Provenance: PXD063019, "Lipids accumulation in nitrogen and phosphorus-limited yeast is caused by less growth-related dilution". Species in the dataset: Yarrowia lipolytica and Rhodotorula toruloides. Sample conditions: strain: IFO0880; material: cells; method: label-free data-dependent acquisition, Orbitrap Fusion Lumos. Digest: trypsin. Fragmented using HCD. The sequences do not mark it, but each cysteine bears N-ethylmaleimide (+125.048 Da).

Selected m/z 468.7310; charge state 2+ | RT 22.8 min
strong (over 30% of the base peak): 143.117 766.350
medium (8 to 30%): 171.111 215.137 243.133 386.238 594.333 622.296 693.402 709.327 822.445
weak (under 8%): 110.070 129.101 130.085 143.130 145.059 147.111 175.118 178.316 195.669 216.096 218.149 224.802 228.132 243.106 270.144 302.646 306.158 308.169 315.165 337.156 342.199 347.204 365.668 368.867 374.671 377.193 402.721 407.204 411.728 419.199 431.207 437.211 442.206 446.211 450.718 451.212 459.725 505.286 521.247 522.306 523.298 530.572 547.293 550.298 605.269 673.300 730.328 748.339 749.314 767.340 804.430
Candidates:
1) GLGSTNTMR - 0.99
Mods: none
Monoisotopic mass: 935.4495 Da
Error: -2.2 ppm
Bond coverage: 7 of 8
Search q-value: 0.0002
Neutral mass: 935.447 Da
Fragment ions: 766.350 = y7 | 143.117 = a2 | 622.296 = y5 | 171.111 = b2 | 709.327 = y6 | 459.725 = parent-H2O++ | 521.247 = y4 | 748.339 = y7-H2O | 228.132 = b3 | 175.118 = y1 | 374.671 = y7-H2O++ | 407.204 = y3 | 302.646 = y5-H2O++ | 145.059 = int. GS | 306.158 = y2 | 749.314 = y7-NH3 | 315.165 = b4 | 605.269 = y5-NH3 | 216.096 = int. TN